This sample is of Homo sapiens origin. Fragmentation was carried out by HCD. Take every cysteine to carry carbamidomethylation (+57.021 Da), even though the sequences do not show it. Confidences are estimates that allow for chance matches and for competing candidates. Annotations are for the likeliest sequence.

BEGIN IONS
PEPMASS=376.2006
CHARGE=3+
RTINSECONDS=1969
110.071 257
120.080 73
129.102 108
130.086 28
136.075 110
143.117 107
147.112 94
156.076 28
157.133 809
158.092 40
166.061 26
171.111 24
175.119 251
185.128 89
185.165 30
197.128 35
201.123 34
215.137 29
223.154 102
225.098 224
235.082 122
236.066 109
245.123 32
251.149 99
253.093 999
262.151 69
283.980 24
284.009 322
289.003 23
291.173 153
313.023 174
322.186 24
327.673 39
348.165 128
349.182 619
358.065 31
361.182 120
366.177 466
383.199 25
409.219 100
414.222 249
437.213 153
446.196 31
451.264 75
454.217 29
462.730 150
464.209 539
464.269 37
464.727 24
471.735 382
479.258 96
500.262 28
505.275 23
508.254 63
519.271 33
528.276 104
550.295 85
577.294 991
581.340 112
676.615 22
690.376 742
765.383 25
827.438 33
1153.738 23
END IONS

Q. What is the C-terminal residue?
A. Arginine (R).

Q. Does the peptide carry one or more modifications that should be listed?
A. No, none.

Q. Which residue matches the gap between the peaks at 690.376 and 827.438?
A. Taking the difference yields 137.062, in agreement with histidine (H), residue mass 137.059.

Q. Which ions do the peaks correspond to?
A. y1 (175.119), y2 (262.151), y3 (349.182), y4 (464.209), y5 (577.294), y6 (690.376), y7 (827.438), y7^2 (414.222), y8^2 (471.735), y9^2 (528.276), b2 (185.128), b4 (437.213), b5 (550.295), y1-NH3 (158.092), y2-NH3 (245.123), y4-H2O (446.196), y8-H2O^2 (462.730), y9-H2O^2 (519.271), a2 (157.133), a4 (409.219), internal-HI-CO (223.154), internal-DH-CO (225.098), internal-HI (251.149), internal-DH (253.093), internal-IDH (366.177), internal-IDHI (479.258), imm(H) (110.071)

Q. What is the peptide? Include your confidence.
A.
* AIDHILDSSR [99%]

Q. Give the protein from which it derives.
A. E3 ubiquitin-protein ligase MGRN1 (MGRN1, O60291), residues 432 to 441.